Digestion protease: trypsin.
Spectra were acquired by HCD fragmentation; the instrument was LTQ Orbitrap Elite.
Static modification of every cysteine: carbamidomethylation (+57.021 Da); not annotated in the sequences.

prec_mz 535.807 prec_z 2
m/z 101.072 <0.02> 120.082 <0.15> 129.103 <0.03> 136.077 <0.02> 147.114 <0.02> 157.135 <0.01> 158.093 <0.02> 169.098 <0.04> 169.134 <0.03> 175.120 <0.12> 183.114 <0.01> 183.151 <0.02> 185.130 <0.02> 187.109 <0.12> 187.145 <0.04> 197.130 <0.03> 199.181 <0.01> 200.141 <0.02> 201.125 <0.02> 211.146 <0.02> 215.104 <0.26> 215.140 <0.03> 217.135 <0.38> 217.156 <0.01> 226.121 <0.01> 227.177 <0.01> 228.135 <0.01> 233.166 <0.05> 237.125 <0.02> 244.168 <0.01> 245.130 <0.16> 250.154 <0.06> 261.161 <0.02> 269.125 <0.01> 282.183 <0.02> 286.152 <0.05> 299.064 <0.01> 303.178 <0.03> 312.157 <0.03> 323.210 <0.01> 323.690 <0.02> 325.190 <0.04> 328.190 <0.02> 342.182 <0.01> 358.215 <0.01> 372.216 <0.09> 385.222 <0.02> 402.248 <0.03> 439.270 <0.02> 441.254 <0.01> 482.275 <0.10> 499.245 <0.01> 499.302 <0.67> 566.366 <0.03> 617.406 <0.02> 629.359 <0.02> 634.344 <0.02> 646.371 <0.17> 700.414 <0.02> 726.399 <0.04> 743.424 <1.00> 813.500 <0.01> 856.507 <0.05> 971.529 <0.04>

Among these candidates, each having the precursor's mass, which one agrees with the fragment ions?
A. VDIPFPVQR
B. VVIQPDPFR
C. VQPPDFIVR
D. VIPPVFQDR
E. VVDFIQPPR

Which one? A, VDIPFPVQR.

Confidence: 99%
Peaks accounted for: Q immonium at 101.07 | F immonium at 120.08 | y1-NH3 at 158.09 | int. PV-CO at 169.13 | y1 at 175.12 | int. IP-CO at 183.15 | a2 at 187.11 | int. PV at 197.13 | int. VQ-CO at 200.14 | int. IP at 211.15 | b2 at 215.10 | int. PF-CO at 217.14 | int. VQ at 228.14 | int. PF at 245.13 | y4^2 at 250.15 | y2-NH3 at 286.15 | y2 at 303.18 | y5^2 at 323.69 | int. PVQ at 325.19 | b3 at 328.19 | int. PFP at 342.18 | int. IPF at 358.22 | y6^2 at 372.22 | y3-NH3 at 385.22 | y3 at 402.25 | int. PFPV at 441.25 | y4-NH3 at 482.28 | y4 at 499.30 | y5 at 646.37 | y6-NH3 at 726.40 | y6 at 743.42 | y7 at 856.51 | y8 at 971.53